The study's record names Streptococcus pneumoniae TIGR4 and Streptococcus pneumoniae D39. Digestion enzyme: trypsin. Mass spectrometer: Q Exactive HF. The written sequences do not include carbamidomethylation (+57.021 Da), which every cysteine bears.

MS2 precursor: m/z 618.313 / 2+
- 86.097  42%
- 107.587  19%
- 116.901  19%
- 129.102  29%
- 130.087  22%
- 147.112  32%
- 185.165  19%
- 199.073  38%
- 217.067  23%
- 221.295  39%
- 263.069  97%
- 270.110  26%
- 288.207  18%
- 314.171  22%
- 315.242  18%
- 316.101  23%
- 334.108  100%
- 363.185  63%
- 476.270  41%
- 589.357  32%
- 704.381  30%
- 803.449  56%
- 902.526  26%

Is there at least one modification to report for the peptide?
Modified: yes (oxidation on M1).

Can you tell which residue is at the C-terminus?
Lysine, written K.

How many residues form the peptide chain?
11 residues.

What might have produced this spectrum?
- M[+15.9949]DAVVDILSEK (confidence 99%)

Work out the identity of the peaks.
y1 147.112, y3 363.185, y4 476.270, y5 589.357, y6 704.381, y7 803.449, y8 902.526, b2 263.069, b3 334.108, y1-H2O 129.102, y1-NH3 130.087, b2-CH4SO 199.073, b3-CH4SO 270.110, b3-H2O 316.101, internal VVD 314.171, imm L/I 86.097